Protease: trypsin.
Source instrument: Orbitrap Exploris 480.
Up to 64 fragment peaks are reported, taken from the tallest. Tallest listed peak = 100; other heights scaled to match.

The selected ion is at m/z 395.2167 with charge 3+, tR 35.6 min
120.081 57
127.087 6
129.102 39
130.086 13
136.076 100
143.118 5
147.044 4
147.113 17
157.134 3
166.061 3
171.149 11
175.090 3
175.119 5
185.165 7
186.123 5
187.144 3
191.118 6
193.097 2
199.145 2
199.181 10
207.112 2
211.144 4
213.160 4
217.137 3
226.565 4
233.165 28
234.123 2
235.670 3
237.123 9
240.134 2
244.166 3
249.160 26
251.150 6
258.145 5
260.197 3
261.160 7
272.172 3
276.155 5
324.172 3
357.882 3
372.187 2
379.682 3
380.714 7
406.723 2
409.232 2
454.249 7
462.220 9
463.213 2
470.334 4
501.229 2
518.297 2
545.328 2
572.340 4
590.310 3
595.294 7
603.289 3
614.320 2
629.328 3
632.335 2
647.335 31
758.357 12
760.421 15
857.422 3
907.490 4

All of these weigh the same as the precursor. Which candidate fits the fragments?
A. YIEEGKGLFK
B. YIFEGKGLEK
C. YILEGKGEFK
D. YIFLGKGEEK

YIFLGKGEEK, choice D. Matched ions (b and y): 3 for A, 6 for B, 3 for C and 10 for D.

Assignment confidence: firm
Annotation: Imm-F = 120.081; y1-H2O = 129.102; y1-NH3 = 130.086; Imm-Y = 136.076; y1 = 147.113; internal GK = 186.123; internal IF-CO = 233.165; a2 = 249.160; y2-H2O = 258.145; internal IF = 261.160; y2 = 276.155; y6^2+ = 324.172; internal GKGE = 372.187; y7^2+ = 380.714; y8^2+ = 454.249; y4 = 462.220; y5 = 590.310; y6-H2O = 629.328; y6 = 647.335; y7 = 760.421; y8 = 907.490
Another precursor seems to contribute: LIVVYGEHPR (3+), giving y1 = 175.119; y2 = 272.172; y3 = 409.232; y5 = 595.294; y6 = 758.357; y7 = 857.422